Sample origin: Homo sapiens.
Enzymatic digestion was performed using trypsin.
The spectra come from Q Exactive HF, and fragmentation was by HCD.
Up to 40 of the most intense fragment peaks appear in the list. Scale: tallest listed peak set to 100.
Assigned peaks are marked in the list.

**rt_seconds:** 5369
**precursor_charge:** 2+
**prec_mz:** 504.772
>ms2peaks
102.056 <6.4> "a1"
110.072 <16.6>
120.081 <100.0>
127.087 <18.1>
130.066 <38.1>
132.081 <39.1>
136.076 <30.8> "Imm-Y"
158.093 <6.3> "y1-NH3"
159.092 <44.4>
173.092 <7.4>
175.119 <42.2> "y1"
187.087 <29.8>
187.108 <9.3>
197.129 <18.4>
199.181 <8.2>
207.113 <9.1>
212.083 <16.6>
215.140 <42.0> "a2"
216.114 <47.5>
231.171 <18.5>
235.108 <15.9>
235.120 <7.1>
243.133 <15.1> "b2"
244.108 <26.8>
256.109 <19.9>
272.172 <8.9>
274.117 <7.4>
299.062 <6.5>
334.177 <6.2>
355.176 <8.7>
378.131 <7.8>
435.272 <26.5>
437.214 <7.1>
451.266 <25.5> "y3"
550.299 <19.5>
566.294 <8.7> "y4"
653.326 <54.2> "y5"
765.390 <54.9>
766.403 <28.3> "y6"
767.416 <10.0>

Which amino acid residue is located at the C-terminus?
Residue: arginine (R).

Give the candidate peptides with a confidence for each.
ELLSDYIR 0.99

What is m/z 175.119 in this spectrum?
That's y1 at m/z 175.119, in other words the last residue (R), charge 1+.

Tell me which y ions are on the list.
y1, y3, y4, y5 and y6.

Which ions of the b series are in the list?
b2.